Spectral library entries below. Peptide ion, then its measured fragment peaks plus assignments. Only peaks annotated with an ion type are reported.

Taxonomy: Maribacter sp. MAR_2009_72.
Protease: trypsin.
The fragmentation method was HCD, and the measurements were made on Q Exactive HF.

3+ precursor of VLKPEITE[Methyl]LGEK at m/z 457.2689
101.108, 3.50 Imm-K
102.055, 5.74 Imm-E
129.102, 100.00 y1-H2O
130.086, 16.71 y1-NH3
147.113, 27.22 y1
185.165, 22.78 a2
213.160, 6.12 b2
258.148, 3.26 y2-H2O
286.156, 4.82 y5-H2O++
300.157, 5.65 internal-LGE
333.176, 15.87 y3
340.186, 7.43 internal-PEI
393.228, 3.75 y7-H2O++
446.262, 19.23 y4
468.280, 4.47 internal-LKPE
515.277, 14.36 y9++
567.349, 8.00 b5
570.316, 3.39 y10-H2O++
571.307, 4.04 y5-H2O
579.321, 9.03 y10++
589.319, 10.57 y5
680.436, 4.16 b6
690.366, 20.76 y6
803.446, 7.06 y7
914.485, 3.54 y8-H2O
932.490, 6.27 y8
1029.548, 29.81 y9
How sure: good, 90%

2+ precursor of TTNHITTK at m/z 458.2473
74.060, 73.23 a1
84.081, 75.89 Imm-K-NH3
86.097, 12.53 Imm-L/I
87.056, 20.86 Imm-N
110.071, 15.28 Imm-H
129.102, 94.07 y1-H2O
130.086, 100.00 y1-NH3
147.112, 67.07 y1
175.107, 57.98 a2
185.092, 10.52 b2-H2O
203.102, 33.76 b2
216.097, 7.93 internal-TN
230.150, 15.83 y2-H2O
248.160, 23.65 y2
252.107, 17.89 internal-NH
300.178, 15.65 y5++
349.208, 53.73 y3
357.201, 22.21 y6++
365.192, 13.71 internal-NHI
399.212, 8.53 y7-NH3++
407.724, 52.17 y7++
426.209, 17.58 a4
454.201, 24.87 b4
462.291, 29.26 y4
567.287, 16.42 b5
599.346, 30.74 y5
713.393, 31.05 y6
How sure: firm, 99%

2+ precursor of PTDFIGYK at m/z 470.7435
70.066, 100.00 Imm-P
74.061, 1.31 Imm-T
84.081, 7.83 Imm-K-NH3
86.097, 22.58 Imm-L/I
120.081, 11.11 Imm-F
129.102, 8.91 y1-H2O
130.086, 6.55 y1-NH3
136.075, 8.77 Imm-Y
147.113, 10.20 y1
171.113, 15.67 a2
199.108, 5.90 b2
235.108, 1.49 internal-DF-CO
263.103, 2.43 internal-DF
296.125, 2.28 b3-H2O
310.176, 3.78 y2
314.135, 3.83 b3
318.182, 1.08 internal-FIG
364.152, 3.83 internal-TDF
367.198, 14.14 y3
433.211, 2.93 a4
461.202, 3.52 b4
480.282, 5.75 y4
627.349, 6.59 y5
631.309, 1.12 b6
742.377, 8.31 y6
843.424, 6.96 y7
How sure: firm, 99%

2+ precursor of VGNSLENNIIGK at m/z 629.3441
87.056, 31.25 Imm-N
102.055, 7.70 Imm-E
129.102, 100.00 a2
130.086, 24.58 y1-NH3
147.113, 37.30 y1
157.097, 25.46 b2
186.123, 19.19 y2-H2O
204.134, 95.24 y2
241.092, 10.67 internal-GNS-H2O
259.104, 9.54 internal-GNS
271.140, 21.97 b3
317.218, 50.36 y3
358.171, 11.92 b4
430.303, 8.75 y4
544.344, 11.87 y5
658.394, 26.99 y6
769.412, 12.96 y7-H2O
787.430, 73.36 y7
900.515, 45.41 y8
987.544, 30.44 y9
1141.573, 7.37 y11-NH3
1158.620, 21.17 y11
How sure: firm, 99%